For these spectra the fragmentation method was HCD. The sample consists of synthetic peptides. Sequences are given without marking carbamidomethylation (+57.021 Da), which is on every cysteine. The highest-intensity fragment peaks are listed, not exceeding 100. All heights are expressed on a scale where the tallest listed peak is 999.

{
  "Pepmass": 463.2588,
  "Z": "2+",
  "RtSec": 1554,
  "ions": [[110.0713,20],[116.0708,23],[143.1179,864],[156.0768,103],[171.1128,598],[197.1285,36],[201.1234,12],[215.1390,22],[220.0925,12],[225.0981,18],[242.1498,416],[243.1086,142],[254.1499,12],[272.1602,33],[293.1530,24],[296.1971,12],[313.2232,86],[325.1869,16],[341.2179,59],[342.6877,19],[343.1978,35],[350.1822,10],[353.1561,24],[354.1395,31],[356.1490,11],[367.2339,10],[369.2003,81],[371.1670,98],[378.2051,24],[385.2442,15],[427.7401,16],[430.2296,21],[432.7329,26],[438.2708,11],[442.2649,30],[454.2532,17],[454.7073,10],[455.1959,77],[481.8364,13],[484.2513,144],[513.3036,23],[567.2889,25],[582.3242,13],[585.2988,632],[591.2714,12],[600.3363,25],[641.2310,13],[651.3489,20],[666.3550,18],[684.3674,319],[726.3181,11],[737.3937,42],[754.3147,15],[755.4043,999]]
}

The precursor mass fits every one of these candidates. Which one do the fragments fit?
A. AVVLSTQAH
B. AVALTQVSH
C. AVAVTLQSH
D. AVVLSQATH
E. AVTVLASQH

Candidate C.

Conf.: confident
Peaks accounted for: 110.0713 imm H, 143.1179 a(2), 156.0768 y(1), 171.1128 b(2), 197.1285 int TL-H2O, 201.1234 int VT, 215.1390 int TL, 225.0981 y(2)-H2O, 242.1498 b(3), 243.1086 y(2), 254.1499 int AVT-H2O, 272.1602 int AVT, 293.1530 y(5)^2+, 313.2232 a(4), 325.1869 int TLQ-H2O, 341.2179 b(4), 342.6877 y(6)^2+, 343.1978 int TLQ, 353.1561 y(3)-H2O, 354.1395 y(3)-NH3, 369.2003 y(7)-H2O^2+, 371.1670 y(3), 378.2051 y(7)^2+, 385.2442 int AVTL, 427.7401 y(8)^2+, 430.2296 int TLQS, 442.2649 b(5), 454.2532 precursor-H2O^2+, 484.2513 y(4), 567.2889 y(5)-H2O, 585.2988 y(5), 666.3550 y(6)-H2O, 684.3674 y(6), 737.3937 y(7)-H2O, 755.4043 y(7)